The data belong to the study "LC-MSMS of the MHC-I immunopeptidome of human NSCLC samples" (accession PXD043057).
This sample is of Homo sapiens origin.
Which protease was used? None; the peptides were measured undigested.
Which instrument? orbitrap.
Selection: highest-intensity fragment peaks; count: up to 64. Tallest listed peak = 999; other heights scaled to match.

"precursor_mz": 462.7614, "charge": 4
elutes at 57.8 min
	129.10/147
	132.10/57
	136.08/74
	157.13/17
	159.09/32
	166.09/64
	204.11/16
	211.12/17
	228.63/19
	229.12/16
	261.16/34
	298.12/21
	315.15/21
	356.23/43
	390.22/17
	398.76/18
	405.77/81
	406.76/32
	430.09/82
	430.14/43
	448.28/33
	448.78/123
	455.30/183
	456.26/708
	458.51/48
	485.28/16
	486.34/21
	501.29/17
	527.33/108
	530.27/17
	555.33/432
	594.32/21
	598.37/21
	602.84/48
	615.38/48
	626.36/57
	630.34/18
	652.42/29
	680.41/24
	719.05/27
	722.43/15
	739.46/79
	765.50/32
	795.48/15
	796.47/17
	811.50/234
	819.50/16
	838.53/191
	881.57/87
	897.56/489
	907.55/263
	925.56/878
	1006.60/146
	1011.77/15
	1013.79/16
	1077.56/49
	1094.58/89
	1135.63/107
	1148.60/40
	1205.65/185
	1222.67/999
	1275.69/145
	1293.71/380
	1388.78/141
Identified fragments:
ion	m/z
y2	261.16
y7	1006.60
y8	1135.63
y9	1222.67
y10	1293.71
b4	456.26
b4^2+	228.63
b5	555.33
b6	626.36
y1-H2O	129.10
y9-NH3	1205.65
y9-H2O^2+	602.84
y10-H2O	1275.69
b2-NH3	211.12
a5	527.33
a6	598.37
internal LD	229.12
Imm-W	159.09
Sequence: ARLDVASEFRKKWNK
Est. probability: 90%
Modifications: none
Elemental formula: C83H134N26O22
Explained intensity: 48%
Backbone bonds with an ion: 6 of 14
Protein match: Pro-adrenomedullin (ADM, P35318)
Protein positions: 22-36